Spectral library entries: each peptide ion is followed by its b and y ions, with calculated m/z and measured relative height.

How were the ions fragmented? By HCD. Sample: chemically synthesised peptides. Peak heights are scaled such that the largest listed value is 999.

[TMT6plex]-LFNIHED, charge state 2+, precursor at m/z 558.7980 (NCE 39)
[134.0448,20] <y1>
[343.2543,140] <b1>
[400.1463,120] <y3>
[427.7579,30] <b5²⁺>
[490.3227,180] <b2>
[492.2792,30] <b6²⁺>
[604.3656,999] <b3>
[717.4497,440] <b4>

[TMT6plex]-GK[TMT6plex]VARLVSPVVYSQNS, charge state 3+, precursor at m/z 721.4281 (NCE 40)
[106.0499,20] <y1>
[220.0928,90] <y2>
[348.1514,10] <y3>
[485.8317,80] <b5²⁺>
[542.3738,40] <b6²⁺>
[591.9080,100] <b7²⁺>
[635.4240,180] <b8²⁺>
[644.4496,30] <b2>
[683.9504,180] <b9²⁺>
[733.4846,999] <b10²⁺>
[743.5180,10] <b3>
[783.0188,480] <b11²⁺>
[864.5505,100] <b12²⁺>
[908.0665,30] <b13²⁺>
[1465.9619,20] <b10>

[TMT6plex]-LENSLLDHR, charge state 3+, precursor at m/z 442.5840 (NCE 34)
[156.5926,30] <y2²⁺>
[175.1190,160] <y1>
[214.1060,20] <y3²⁺>
[270.6481,60] <y4²⁺>
[312.1779,999] <y2>
[327.1901,10] <y5²⁺>
[343.2543,160] <b1>
[427.2048,180] <y3>
[472.2969,250] <b2>
[540.2889,330] <y4>
[586.3398,340] <b3>
[653.3729,60] <y5>
[673.3718,390] <b4>
[740.4050,20] <y6>
[786.4559,60] <b5>

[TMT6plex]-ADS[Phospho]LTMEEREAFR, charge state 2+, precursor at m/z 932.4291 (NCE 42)
[175.1190,509] <y1>
[301.2073,370] <b1>
[322.1874,90] <y2>
[393.2245,300] <y3>
[404.2090,50] <y6²⁺>
[416.2343,999] <b2>
[522.2671,230] <y4>
[584.7744,30] <y9²⁺>
[678.3682,70] <y5>
[807.4108,50] <y6>

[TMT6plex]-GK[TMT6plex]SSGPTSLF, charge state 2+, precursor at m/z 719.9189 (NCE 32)
[166.0863,20] <y1>
[279.1703,20] <y2>
[287.1917,10] <b1>
[438.2712,110] <b5²⁺>
[486.7976,20] <b6²⁺>
[537.3214,310] <b7²⁺>
[564.3028,20] <y5>
[580.8374,999] <b8²⁺>
[637.3795,709] <b9²⁺>
[644.4496,20] <b2>
[731.4816,30] <b3>
[818.5136,30] <b4>
[875.5351,60] <b5>
[1073.6355,30] <b7>
[1160.6676,40] <b8>

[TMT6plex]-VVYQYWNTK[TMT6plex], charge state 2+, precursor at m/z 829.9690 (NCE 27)
[329.2386,999] <b1>
[376.2757,340] <y1>
[428.3070,899] <b2>
[477.3234,260] <y2>
[591.3704,779] <b3>
[719.4290,480] <b4>
[777.4457,509] <y4>
[882.4922,380] <b5>
[940.5090,400] <y5>
[1068.5715,410] <b6>
[1182.6145,90] <b7>
[1231.6309,410] <y7>
[1283.6622,60] <b8>
[1330.6993,380] <y8>

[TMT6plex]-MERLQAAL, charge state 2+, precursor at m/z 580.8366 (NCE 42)
[132.1019,999] <y1>
[203.1390,756] <y2>
[274.1761,54] <y3>
[336.2136,54] <y6²⁺>
[361.2107,999] <b1>
[380.2229,270] <b4²⁺>
[400.7349,81] <y7²⁺>
[402.2347,81] <y4>
[444.2522,999] <b5²⁺>
[479.7707,432] <b6²⁺>
[490.2533,837] <b2>
[515.2892,243] <b7²⁺>
[646.3544,108] <b3>
[671.4199,324] <y6>
[759.4385,378] <b4>
[800.4625,162] <y7>
[887.4970,81] <b5>
[958.5342,54] <b6>

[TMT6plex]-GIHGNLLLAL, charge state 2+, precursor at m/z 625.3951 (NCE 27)
[203.1390,30] <y2>
[316.2231,30] <y3>
[354.7032,90] <b5²⁺>
[411.2452,629] <b6²⁺>
[467.7872,999] <b7²⁺>
[524.3292,779] <b8²⁺>
[537.3347,20] <b3>
[559.8478,450] <b9²⁺>
[708.3990,20] <b5>
[821.4831,40] <b6>
[934.5671,70] <b7>
[1047.6512,20] <b8>

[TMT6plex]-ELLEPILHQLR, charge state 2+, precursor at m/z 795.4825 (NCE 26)
[175.1190,140] <y1>
[359.2128,240] <b1>
[416.2616,50] <y3>
[472.2969,240] <b2>
[553.3205,100] <y4>
[585.3809,330] <b3>
[587.8553,60] <b8²⁺>
[651.8846,90] <b9²⁺>
[666.4045,70] <y5>
[708.4266,90] <b10²⁺>
[714.4235,779] <b4>
[876.5414,999] <y7>
[924.5604,60] <b6>
[1005.5840,420] <y8>
[1037.6444,100] <b7>
[1118.6681,250] <y9>
[1174.7034,50] <b8>
[1231.7521,280] <y10>
[1415.8459,160] <b10>

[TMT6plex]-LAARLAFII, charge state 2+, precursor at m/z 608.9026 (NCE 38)
[132.1019,110] <y1>
[245.1860,250] <y2>
[321.2184,380] <b4²⁺>
[343.2543,320] <b1>
[377.7605,90] <b5²⁺>
[413.2790,310] <b6²⁺>
[414.2914,150] <b2>
[485.3285,110] <b3>
[486.8132,999] <b7²⁺>
[543.3553,809] <b8²⁺>
[641.4296,30] <b4>
[732.4767,40] <y6>
[803.5138,100] <y7>
[825.5508,70] <b6>
[874.5509,430] <y8>
[972.6192,220] <b7>
[1085.7032,30] <b8>

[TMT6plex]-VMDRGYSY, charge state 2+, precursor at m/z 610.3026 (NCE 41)
[182.0812,612] <y1>
[269.1132,487] <y2>
[329.2386,524] <b1>
[366.2072,250] <b4²⁺>
[394.7180,62] <b5²⁺>
[460.2791,437] <b2>
[519.7656,125] <b7²⁺>
[575.3060,999] <b3>
[645.2991,637] <y5>
[760.3260,87] <y6>
[891.3665,287] <y7>

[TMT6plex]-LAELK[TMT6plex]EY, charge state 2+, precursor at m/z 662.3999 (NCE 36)
[182.0812,20] <y1>
[343.2543,739] <b1>
[414.2914,410] <b2>
[507.3416,380] <b5²⁺>
[543.3340,919] <b3>
[571.8629,639] <b6²⁺>
[656.4180,559] <b4>
[668.3817,490] <y3>
[781.4657,589] <y4>
[910.5083,400] <y5>
[981.5454,999] <y6>

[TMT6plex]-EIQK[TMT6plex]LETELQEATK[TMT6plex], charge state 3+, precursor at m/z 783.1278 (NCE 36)
[359.2128,307] <b1>
[376.2757,768] <y1>
[472.2969,230] <b2>
[477.3234,307] <y2>
[479.3103,307] <b4²⁺>
[535.8524,154] <b5²⁺>
[548.3605,461] <y3>
[600.3737,922] <b6²⁺>
[650.8975,307] <b7²⁺>
[677.4031,538] <y4>
[715.4188,999] <b8²⁺>
[771.9608,538] <b9²⁺>
[805.4617,538] <y5>
[835.9901,615] <b10²⁺>
[900.5114,692] <b11²⁺>
[918.5458,384] <y6>
[936.0300,230] <b12²⁺>
[986.5538,77] <b13²⁺>
[995.0853,154] <y13²⁺>
[1148.6360,230] <y8>

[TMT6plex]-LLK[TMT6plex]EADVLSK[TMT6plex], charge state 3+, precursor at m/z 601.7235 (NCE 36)
[343.2543,130] <b1>
[376.2757,90] <y1>
[407.3018,80] <b3²⁺>
[456.3383,60] <b2>
[463.3078,230] <y2>
[471.8231,190] <b4²⁺>
[507.3416,100] <b5²⁺>
[564.8551,999] <b6²⁺>
[576.3918,200] <y3>
[614.3893,210] <b7²⁺>
[670.9313,140] <b8²⁺>
[674.4160,100] <y8²⁺>
[675.4603,360] <y4>
[714.4473,60] <b9²⁺>
[730.9581,180] <y9²⁺>
[790.4872,100] <y5>
[861.5243,100] <y6>
[942.6389,10] <b4>
[990.5669,60] <y7>
[1128.7029,60] <b6>
[1227.7712,30] <b7>
[1340.8553,30] <b8>